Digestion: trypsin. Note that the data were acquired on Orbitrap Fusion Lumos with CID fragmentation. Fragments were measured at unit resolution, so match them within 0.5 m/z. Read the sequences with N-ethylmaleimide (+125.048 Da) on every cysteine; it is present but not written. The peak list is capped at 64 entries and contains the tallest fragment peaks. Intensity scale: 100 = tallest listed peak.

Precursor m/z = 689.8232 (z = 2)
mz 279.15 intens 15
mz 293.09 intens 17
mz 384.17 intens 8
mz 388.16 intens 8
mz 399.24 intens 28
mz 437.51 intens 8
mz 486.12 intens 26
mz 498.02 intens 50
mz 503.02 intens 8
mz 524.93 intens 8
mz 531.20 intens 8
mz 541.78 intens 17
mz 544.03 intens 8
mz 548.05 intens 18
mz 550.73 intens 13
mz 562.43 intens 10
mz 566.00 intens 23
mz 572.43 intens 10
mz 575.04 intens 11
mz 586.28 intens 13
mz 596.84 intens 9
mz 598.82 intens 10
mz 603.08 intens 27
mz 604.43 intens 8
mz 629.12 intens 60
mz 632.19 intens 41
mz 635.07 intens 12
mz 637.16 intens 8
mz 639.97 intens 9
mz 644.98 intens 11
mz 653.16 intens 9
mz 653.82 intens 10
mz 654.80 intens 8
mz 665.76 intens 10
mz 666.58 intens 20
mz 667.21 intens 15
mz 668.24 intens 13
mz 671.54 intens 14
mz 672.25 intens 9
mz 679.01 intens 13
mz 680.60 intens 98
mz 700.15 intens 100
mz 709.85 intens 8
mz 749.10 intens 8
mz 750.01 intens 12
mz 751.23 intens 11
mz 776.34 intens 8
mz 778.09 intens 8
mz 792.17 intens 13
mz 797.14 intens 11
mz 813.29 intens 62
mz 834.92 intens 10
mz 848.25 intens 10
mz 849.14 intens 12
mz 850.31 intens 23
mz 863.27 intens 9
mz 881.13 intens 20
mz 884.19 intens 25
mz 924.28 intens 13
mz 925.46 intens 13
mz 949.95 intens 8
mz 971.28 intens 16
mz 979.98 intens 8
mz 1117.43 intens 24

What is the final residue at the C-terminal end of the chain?
Arginine, i.e. R.

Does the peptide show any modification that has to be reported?
Nope.

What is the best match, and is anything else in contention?
DYESAIAMVHSR [near certain, 99%]

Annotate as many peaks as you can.
486.12 y9^2+; 498.02 y4; 548.05 b5-18; 550.73 y10^2+; 566.00 b5; 629.12 y5; 632.19 y11^2+; 679.01 b6; 680.60 prec-18^2+; 700.15 y6; 750.01 b7; 813.29 y7; 863.27 b8-18; 881.13 b8; 884.19 y8; 971.28 y9; 1117.43 b10

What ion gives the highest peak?
The annotation at m/z 700.15 is y6, which stands for the last 6 residues (AMVHSR), charge 1+.

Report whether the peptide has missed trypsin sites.
No.

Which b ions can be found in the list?
b5, b6, b7, b8 and b10.